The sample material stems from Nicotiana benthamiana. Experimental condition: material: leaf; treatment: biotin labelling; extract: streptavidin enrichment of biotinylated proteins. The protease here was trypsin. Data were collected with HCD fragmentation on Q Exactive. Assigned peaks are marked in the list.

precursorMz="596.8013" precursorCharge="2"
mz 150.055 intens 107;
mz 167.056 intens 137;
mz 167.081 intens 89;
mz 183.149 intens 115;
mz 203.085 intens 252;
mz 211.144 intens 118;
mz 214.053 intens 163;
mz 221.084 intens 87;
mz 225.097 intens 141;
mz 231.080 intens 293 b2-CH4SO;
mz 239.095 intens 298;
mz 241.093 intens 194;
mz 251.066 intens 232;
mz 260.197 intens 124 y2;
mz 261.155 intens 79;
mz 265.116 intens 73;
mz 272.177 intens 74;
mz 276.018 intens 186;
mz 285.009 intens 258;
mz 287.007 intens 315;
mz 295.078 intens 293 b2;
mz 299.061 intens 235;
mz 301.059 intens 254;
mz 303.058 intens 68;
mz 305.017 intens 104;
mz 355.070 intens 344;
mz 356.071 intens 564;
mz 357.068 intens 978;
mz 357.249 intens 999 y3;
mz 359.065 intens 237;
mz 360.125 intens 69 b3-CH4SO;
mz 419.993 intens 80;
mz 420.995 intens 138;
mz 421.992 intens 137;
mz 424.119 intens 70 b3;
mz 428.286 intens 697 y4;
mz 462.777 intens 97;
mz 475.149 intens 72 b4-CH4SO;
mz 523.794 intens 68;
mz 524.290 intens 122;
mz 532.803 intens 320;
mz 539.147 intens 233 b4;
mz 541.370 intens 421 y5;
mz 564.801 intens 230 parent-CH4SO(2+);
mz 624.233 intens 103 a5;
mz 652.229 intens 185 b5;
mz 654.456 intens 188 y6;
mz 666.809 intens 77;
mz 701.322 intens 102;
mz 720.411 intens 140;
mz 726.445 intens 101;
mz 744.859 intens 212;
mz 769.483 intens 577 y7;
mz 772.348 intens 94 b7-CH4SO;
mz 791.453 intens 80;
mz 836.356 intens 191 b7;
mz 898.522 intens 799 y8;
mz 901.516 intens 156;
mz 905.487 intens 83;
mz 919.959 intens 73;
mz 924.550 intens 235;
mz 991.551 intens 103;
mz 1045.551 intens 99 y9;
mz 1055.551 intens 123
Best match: M(+15.99)M(+15.99)EDLIAPIK [confident]
Modifications: oxidation on M1 and oxidation on M2 | Precursor mass error: +0.1 ppm | Explained intensity: 41% | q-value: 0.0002 | Neutral mass: 1191.588 Da | Order taken from the database: I9-K10